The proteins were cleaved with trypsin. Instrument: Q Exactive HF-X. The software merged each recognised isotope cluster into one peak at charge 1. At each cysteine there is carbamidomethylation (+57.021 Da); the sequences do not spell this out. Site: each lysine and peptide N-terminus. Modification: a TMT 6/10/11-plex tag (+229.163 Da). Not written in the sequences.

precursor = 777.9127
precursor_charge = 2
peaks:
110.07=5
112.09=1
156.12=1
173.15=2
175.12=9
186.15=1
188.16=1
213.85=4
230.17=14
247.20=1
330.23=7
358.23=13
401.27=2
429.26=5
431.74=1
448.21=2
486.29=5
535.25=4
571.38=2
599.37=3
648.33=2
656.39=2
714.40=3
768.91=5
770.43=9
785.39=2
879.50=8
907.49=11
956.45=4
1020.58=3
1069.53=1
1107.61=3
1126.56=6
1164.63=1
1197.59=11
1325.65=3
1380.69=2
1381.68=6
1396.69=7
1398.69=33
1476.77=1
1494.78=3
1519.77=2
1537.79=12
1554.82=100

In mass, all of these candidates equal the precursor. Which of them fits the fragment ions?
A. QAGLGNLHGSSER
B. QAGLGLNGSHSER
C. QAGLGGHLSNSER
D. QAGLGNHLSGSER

Result: D, QAGLGNHLSGSER. Matches among the b and y ions: 16 for A, 12 for B, 12 for C and 20 for D.

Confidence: confident
Marked peaks:
  175.12 y1
  448.21 y4
  535.25 y5
  648.33 y6
  785.39 y7
  956.45 y9
  1069.53 y10
  1126.56 y11
  1197.59 y12
  358.23 b1
  429.26 b2
  486.29 b3
  599.37 b4
  656.39 b5
  770.43 b6
  907.49 b7
  1020.58 b8
  1107.61 b9
  1164.63 b10
  1380.69 b12
  330.23 a1
  401.27 a2
  571.38 a4
  879.50 a7
  768.91 parent-18^2
  1554.82 parent
  110.07 H immonium
  112.09 R-17 immonium
  230.17 intact tag